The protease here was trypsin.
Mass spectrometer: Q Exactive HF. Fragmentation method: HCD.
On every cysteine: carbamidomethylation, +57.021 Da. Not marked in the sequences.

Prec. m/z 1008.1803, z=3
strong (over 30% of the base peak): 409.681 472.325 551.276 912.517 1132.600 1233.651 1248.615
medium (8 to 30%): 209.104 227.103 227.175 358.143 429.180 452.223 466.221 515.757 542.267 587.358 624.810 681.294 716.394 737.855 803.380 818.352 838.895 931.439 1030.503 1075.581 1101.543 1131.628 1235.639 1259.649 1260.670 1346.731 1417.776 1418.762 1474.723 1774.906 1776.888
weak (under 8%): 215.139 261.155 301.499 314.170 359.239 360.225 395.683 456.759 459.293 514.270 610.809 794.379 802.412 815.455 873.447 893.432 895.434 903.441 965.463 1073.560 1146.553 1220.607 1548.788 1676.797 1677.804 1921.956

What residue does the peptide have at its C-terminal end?
That is arginine (R).

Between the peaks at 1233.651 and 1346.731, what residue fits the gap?
Observed difference: 113.080. Matching residue: leucine or isoleucine (L/I). Residue mass: 113.084.

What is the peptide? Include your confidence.
1. HSAEQGAHLVAFPEMALTGYPVEDLALR - 0.98

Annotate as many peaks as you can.
359.239: y3
472.325: y4
587.358: y5
716.394: y6
815.455: y7
912.517: y8
456.759: y8(2+)
1075.581: y9
1132.600: y10
1233.651: y11
1346.731: y12
1417.776: y13
1548.788: y14
1774.906: y16
1921.956: y17
1235.639: y23(2+)
681.294: b7
818.352: b8
409.681: b8(2+)
931.439: b9
466.221: b9(2+)
1030.503: b10
515.757: b10(2+)
1101.543: b11
551.276: b11(2+)
1248.615: b12
624.810: b12(2+)
1474.723: b14
737.855: b14(2+)
803.380: b15(2+)
1676.797: b16
838.895: b16(2+)
895.434: b17(2+)
542.267: b11-H2O(2+)
794.379: b15-H2O(2+)
965.463: b19-H2O(2+)
903.441: a9
209.104: internal AH
215.139: internal LT
227.103: internal PE
358.143: internal PEM
429.180: internal PEMA
1677.804: b16 13C

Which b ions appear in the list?
b7, b8, b9, b10, b11, b12, b14, b15, b16 and b17.

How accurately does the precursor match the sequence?
The computed m/z is 1008.1746; the error is therefore +5.7 ppm.